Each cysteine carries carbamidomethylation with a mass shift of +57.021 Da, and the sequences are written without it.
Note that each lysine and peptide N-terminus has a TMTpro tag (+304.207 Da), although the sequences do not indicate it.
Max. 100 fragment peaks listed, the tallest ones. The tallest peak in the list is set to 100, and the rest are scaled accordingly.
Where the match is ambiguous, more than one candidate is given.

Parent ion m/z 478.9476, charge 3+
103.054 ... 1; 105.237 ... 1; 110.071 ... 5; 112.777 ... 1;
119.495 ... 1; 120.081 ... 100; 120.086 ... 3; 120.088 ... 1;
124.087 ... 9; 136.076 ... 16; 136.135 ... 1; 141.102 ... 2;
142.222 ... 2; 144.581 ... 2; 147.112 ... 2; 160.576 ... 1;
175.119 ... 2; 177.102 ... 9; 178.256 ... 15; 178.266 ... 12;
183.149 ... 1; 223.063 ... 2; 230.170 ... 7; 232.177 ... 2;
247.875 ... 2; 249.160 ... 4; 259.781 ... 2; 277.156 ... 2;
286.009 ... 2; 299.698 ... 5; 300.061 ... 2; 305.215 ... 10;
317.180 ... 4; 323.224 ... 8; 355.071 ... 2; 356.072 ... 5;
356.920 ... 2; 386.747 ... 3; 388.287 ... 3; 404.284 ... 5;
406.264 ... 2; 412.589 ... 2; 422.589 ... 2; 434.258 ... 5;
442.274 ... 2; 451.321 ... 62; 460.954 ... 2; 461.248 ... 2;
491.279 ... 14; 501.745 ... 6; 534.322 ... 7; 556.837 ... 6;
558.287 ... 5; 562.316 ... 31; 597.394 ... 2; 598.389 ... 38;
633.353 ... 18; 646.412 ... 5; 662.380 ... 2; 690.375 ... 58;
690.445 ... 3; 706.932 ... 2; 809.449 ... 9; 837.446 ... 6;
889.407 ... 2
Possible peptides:
  EGAAGFFK 99%
Modifications: only the fixed ones | Chemical formula: C55[13C]14H105N11[15N]4O17 | Calculated mass: 1433.8164 Da | Share of listed intensity explained: 66% | Bonds covered: 7 of 7 | Precursor neutral mass: 1433.821 Da
Interpreted peaks:
  451.321 y1
  598.389 y2
  299.698 y2 2+
  434.258 b1
  491.279 b2
  562.316 b3
  633.353 b4
  690.375 b5
  837.446 b6
  406.264 a1
  534.322 a3
  662.380 a5
  809.449 a6
  120.081 imm(F)
  305.215 intact tag

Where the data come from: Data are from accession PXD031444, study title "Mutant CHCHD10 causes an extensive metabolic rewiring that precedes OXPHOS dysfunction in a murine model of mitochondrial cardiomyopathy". The biological material was derived from Mus musculus. The sample: material: heart. Protease for the digest: trypsin. Instrument used: Orbitrap Fusion Lumos. Fragmentation used: HCD.